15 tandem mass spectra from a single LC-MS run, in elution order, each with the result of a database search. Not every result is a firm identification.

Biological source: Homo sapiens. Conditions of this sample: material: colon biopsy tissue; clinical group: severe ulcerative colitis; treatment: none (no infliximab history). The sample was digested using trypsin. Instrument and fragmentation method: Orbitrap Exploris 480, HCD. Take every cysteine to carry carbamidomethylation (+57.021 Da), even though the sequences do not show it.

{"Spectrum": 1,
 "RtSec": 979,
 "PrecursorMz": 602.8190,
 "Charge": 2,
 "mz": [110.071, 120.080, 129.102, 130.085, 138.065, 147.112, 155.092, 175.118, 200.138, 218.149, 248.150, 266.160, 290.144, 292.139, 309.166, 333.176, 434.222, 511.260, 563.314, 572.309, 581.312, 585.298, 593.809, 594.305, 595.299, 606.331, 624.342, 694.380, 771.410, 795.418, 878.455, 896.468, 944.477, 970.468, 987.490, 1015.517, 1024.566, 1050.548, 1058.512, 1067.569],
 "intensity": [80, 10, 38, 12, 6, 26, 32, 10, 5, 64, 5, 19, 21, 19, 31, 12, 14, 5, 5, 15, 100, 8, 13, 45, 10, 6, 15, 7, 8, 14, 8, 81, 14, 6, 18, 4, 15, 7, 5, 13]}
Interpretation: HK[Carbamyl]TTIFTDAK 90%
Calculated mass: 1203.6248 Da | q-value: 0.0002 | Precursor neutral mass: 1203.623 Da
Peak identities: imm(H) 110.071, imm(F) 120.080, y1-H2O 129.102, y1-NH3 130.085, y1 147.112, y2-H2O 200.138, y2 218.149, b2-NH3 292.139, b2 309.166, y3 333.176, y4 434.222, b4 511.260, precursor-H2O++ 593.809, precursor-NH3++ 594.305, b5-H2O 606.331, b5 624.342, y6 694.380, b6 771.410, y7 795.418, y8-H2O 878.455, y8 896.468, b8 987.490, y9-NH3 1050.548, b9 1058.512, y9 1067.569

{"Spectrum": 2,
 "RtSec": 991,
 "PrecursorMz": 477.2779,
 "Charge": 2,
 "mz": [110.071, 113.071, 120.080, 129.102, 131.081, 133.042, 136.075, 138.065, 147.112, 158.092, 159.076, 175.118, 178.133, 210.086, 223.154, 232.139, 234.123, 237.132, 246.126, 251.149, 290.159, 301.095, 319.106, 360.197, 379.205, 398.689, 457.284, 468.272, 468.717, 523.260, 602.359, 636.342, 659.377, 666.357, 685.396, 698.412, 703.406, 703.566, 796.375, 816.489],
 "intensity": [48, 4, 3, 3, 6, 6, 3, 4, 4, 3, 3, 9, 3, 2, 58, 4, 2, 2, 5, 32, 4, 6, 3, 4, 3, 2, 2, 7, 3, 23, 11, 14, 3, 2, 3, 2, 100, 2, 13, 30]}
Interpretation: HITGSGLLR 99%
Calculated mass: 952.5454 Da | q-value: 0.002 | Precursor neutral mass: 952.541 Da | Peptide ends: one end was not made by the enzyme
Peak identities: imm(H) 110.071, internal TG-CO 131.081, y1-NH3 158.092, internal TG 159.076, y1 175.118, a2 223.154, b2 251.149, precursor-H2O++ 468.272, y6 602.359, b7 666.357, y7-H2O 685.396, y7 703.406, y8 816.489

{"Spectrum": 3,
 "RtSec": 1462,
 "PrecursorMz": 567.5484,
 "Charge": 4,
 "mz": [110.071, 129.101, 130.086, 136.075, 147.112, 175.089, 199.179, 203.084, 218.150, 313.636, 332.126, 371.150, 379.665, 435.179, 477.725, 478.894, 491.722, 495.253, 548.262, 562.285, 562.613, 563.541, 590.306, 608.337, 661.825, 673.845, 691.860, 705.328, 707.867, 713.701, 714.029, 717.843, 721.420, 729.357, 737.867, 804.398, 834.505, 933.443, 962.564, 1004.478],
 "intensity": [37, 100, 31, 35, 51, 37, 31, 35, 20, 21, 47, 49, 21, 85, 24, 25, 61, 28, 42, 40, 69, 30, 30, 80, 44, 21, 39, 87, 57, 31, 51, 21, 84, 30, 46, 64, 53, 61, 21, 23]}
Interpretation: KPLMIIHHLDECPHSQALK 35%
Precursor neutral mass: 2266.164 Da
Peak identities: imm(H) 110.071, y1-H2O 129.101, y1-NH3 130.086, y1 147.112, y12+++ 478.894, y14+++ 562.285, y18+++ 713.701, y12++ 717.843

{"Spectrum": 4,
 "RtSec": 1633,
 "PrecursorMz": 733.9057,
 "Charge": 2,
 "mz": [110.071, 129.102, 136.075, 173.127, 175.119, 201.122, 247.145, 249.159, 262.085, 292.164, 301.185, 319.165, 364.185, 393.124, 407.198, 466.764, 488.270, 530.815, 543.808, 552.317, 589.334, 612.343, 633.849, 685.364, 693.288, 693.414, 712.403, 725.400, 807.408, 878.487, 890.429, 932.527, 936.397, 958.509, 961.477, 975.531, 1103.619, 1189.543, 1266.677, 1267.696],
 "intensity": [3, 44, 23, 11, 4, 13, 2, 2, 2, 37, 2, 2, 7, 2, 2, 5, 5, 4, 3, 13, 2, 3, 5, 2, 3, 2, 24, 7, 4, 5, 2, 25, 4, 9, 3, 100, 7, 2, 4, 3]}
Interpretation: SIYKPGQTVK[Carbamyl]FR 80%
Precursor neutral mass: 1465.797 Da
Peak identities: imm(Y) 136.075, a2 173.127, y1 175.119, b2 201.122, internal YK 292.164, b3 364.185, y8++ 488.270, y9-NH3++ 543.808, y9++ 552.317, b5 589.334, y10++ 633.849, precursor-NH3++ 725.400, y7 878.487, y8-NH3 958.509, y8 975.531, y9 1103.619, y10 1266.677

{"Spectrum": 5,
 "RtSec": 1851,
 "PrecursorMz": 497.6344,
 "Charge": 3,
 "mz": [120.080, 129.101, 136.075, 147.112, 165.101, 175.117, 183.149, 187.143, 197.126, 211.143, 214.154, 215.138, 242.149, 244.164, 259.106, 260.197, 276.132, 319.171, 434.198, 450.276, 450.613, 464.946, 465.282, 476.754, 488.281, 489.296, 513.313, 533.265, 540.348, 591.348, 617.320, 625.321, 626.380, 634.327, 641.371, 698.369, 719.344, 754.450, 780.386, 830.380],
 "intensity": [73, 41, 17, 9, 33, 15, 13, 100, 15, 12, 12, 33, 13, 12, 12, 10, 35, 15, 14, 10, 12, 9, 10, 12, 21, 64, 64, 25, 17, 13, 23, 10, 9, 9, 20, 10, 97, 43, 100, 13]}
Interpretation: VPLVAEKPLK[Carbamyl]EPK 35%
Precursor neutral mass: 1489.881 Da
Peak identities: y1-H2O 129.101, y1 147.112, b2 197.126, y2 244.164, y10++ 591.348, y6 754.450

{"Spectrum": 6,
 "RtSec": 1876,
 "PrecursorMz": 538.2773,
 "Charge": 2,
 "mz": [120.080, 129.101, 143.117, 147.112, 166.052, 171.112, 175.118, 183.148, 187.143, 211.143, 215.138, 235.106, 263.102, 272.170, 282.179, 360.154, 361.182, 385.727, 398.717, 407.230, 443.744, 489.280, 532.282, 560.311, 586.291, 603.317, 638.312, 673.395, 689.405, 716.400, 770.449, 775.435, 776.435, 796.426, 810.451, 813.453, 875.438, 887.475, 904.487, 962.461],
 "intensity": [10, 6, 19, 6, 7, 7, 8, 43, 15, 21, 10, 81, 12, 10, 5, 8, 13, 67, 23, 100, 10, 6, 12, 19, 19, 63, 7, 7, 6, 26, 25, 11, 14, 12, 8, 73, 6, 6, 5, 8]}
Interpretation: DFPIAK[Carbamyl]GER 90%
Calculated mass: 1074.5458 Da | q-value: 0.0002 | Precursor neutral mass: 1074.540 Da
Peak identities: imm(F) 120.080, y1 175.118, internal PI-CO 183.148, internal PI 211.143, a2 235.106, b2 263.102, internal PIA 282.179, b3 360.154, y3 361.182, y7-NH3++ 398.717, y7++ 407.230, y4 532.282, y5-NH3 586.291, y5 603.317, y6 716.400, y7-NH3 796.426, y7 813.453

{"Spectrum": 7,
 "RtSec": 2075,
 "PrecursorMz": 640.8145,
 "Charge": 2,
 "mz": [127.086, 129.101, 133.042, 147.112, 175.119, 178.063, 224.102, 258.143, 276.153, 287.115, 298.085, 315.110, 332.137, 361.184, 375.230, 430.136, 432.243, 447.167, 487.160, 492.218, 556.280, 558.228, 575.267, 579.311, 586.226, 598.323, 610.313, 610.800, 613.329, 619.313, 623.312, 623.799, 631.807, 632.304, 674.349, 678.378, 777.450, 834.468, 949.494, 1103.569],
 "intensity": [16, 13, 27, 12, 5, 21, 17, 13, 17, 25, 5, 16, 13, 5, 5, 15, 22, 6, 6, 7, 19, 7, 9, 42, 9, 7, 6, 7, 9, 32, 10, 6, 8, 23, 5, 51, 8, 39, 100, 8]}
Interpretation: CK[Carbamyl]DGVVFGVEK 90%
Calculated mass: 1279.6231 Da | Precursor neutral mass: 1279.614 Da
Peak identities: y1-H2O 129.101, a1 133.042, y1 147.112, y2-H2O 258.143, y2 276.153, b2-NH3 315.110, b2 332.137, b3-NH3 430.136, y4 432.243, b3 447.167, b4-NH3 487.160, y5 579.311, b5-NH3 586.226, precursor-H2O++ 631.807, precursor-NH3++ 632.304, y6 678.378, y7 777.450, y8 834.468, y9 949.494, y10-NH3 1103.569

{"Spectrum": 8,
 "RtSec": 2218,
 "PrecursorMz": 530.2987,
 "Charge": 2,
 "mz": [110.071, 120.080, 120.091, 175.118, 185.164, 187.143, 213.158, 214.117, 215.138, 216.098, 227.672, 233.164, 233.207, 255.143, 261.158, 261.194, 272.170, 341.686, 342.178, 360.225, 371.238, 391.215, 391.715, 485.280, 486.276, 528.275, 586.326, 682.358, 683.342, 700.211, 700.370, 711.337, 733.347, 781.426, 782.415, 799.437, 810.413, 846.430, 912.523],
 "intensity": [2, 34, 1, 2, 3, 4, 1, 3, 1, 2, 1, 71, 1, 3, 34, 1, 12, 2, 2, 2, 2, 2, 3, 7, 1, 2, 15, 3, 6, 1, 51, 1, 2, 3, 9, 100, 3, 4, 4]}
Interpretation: FIVNTNVPR 99%
Calculated mass: 1058.5873 Da | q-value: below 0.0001 | Precursor neutral mass: 1058.583 Da | Peptide ends: one end was not made by the enzyme
Peak identities: imm(F) 120.080, y1 175.118, internal IV-CO 185.164, internal IV 213.158, internal VN 214.117, internal NT 216.098, a2 233.164, y2-NH3 255.143, b2 261.158, y2 272.170, y6-H2O++ 341.686, y6-NH3++ 342.178, b3 360.225, y3 371.238, y7-H2O++ 391.215, y4 485.280, y5 586.326, y6-H2O 682.358, y6-NH3 683.342, y6 700.370, y7-H2O 781.426, y7-NH3 782.415, y7 799.437, y8 912.523

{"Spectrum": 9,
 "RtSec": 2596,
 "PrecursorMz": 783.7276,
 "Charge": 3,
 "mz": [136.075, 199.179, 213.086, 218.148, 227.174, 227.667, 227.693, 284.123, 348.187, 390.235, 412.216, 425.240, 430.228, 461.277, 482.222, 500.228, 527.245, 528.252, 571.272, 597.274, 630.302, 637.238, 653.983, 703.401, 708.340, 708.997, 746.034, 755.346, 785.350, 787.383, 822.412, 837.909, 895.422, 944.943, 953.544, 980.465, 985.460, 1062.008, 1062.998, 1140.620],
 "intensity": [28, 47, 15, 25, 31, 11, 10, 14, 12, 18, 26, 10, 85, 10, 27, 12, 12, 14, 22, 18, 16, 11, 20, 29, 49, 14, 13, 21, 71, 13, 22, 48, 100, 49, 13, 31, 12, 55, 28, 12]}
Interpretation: LLYAVN[Deamidated]THCHADHITGSGLLR 90%
Calculated mass: 2348.1695 Da | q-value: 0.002 | Precursor neutral mass: 2348.161 Da
Peak identities: imm(Y) 136.075, a2 199.179, b2 227.174, internal LYA 348.187, b3 390.235, b4 461.277, b9-H2O++ 528.252, b10-NH3++ 597.274, y18+++ 653.983, y7 703.401, y19+++ 708.340, y20+++ 746.034, y14++ 787.383, y15++ 837.909, y16++ 895.422, y17++ 944.943, y9 953.544, y18++ 980.465, y19++ 1062.008

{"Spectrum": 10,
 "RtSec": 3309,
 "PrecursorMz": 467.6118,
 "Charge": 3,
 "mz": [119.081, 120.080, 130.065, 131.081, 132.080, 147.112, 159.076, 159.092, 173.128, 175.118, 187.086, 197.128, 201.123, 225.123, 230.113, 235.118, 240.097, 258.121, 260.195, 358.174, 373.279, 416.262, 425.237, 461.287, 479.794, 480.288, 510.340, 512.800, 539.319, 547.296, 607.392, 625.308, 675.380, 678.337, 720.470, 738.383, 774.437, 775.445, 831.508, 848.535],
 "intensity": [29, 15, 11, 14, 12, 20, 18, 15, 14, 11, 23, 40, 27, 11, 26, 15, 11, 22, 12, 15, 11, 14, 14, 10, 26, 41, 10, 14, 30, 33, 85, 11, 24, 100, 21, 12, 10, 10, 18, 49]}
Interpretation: [Glu->pyro-Glu]-ELVTQQLPHLLK 75%
Precursor neutral mass: 1399.814 Da
Peak identities: y1 147.112, internal VT-CO 173.128, a2 197.128, internal VT 201.123, b2 225.123, internal TQ 230.113, internal PH 235.118, y2 260.195, y3 373.279, y7-NH3++ 416.262, b4 425.237, internal LPHL 461.287, y8-NH3++ 480.288, y4 510.340, y9++ 539.319, y5 607.392, y6 720.470, y7-NH3 831.508, y7 848.535

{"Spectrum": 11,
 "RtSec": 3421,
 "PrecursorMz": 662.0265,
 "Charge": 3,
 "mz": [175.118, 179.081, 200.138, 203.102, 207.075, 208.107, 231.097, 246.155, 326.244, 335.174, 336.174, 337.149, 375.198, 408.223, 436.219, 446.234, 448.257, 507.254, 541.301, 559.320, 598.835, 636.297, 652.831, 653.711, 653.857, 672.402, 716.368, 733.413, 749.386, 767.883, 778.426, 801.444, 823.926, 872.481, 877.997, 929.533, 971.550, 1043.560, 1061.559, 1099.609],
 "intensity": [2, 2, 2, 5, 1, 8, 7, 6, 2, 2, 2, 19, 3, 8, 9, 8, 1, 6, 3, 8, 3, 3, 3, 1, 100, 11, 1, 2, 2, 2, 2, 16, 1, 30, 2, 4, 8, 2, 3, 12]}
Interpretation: TEVVK[Carbamyl]NNLNPVWRPFK 35%
Precursor neutral mass: 1983.058 Da
Peak identities: a2 203.102, b2 231.097, y5 733.413, y12++ 778.426, y7 929.533

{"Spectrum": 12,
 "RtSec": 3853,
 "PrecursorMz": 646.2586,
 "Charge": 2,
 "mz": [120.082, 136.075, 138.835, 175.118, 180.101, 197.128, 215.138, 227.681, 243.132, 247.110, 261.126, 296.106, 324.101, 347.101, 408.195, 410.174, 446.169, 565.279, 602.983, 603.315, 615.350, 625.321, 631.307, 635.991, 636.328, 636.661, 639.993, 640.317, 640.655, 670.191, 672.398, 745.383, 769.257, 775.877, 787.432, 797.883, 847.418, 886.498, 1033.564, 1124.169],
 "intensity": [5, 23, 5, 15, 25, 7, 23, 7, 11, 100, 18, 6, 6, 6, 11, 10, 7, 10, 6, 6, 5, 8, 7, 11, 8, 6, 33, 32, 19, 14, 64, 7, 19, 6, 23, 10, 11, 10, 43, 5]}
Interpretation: CYCADVIYPM 99%
Calculated mass: 1290.5083 Da | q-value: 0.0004 | Precursor neutral mass: 1290.503 Da | Peptide ends: one end was not made by the enzyme
Peak identities: imm(Y) 136.075, y2 247.110, a2 296.106, b2 324.101, internal CAD 347.101, y3 410.174, internal CADV 446.169, b5 670.191, b6 769.257

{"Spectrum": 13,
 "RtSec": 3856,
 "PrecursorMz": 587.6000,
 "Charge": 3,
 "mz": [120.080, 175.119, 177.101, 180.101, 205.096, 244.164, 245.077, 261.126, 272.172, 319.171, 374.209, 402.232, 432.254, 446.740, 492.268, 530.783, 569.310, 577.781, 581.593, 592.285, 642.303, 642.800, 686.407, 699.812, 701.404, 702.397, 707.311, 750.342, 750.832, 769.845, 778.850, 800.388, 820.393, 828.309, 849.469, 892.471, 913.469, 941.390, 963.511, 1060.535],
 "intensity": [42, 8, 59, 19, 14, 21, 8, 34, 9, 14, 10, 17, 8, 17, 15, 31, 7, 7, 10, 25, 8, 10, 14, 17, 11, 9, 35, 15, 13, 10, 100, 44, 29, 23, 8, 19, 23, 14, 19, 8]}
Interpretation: GFGTDEQAIIDCLGSR with a sodium ion in place of a proton (+21.982 Da) (unlocalised) 90%
Precursor neutral mass: 1759.778 Da
Peak identities: imm(F) 120.080, y1 175.119, a2 177.101, b2 205.096, y3 319.171, y4 432.254, precursor-H2O+++ 581.593, y5 592.285, y11++ 642.303, y11++ 13C 642.800, y12++ 699.812, y6 707.311, y13++ 750.342, y14-H2O++ 769.845, y14++ 778.850, y7 820.393, b8 828.309, b9 941.390

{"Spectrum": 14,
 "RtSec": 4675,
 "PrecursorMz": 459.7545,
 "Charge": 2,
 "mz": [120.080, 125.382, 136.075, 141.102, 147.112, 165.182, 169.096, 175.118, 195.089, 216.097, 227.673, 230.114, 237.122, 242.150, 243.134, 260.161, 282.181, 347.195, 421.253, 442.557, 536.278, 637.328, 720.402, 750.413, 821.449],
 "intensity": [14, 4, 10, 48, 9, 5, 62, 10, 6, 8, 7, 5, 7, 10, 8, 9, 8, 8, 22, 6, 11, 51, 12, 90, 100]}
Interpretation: PALTDFVR 99%
Calculated mass: 917.4971 Da | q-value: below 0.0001 | Precursor neutral mass: 917.494 Da | Peptide ends: one end was not made by the enzyme
Peak identities: imm(F) 120.080, a2 141.102, b2 169.096, y1 175.118, b3 282.181, y3 421.253, y4 536.278, y5 637.328, y6 750.413, y7 821.449

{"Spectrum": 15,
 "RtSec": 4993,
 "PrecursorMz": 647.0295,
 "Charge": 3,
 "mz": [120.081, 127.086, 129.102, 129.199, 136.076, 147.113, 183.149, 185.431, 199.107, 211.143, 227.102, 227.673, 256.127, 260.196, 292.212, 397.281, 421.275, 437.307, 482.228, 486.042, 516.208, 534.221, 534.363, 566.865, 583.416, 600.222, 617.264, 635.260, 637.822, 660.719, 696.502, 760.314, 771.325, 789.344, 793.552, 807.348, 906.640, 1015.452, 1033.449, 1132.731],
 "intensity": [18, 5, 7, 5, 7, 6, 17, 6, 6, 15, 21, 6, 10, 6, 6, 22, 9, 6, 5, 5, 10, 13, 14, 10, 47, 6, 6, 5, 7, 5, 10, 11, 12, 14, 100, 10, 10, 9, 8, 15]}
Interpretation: ATTPDGYTPELPLPLIIK 90%
Calculated mass: 1938.0714 Da | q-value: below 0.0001 | Precursor neutral mass: 1938.067 Da | Peptide ends: one end was not made by the enzyme
Peak identities: y1-H2O 129.102, imm(Y) 136.076, y1 147.113, internal LP-CO 183.149, internal TP 199.107, internal LP 211.143, internal PE 227.102, b3-H2O 256.127, y2 260.196, y5++ 292.212, y7++ 397.281, internal PDGYT 534.221, internal PLPLI 534.363, y10++ 566.865, y5 583.416, y6 696.502, b8-H2O 789.344, y7 793.552, b8 807.348, y8 906.640, b10 1033.449, y10 1132.731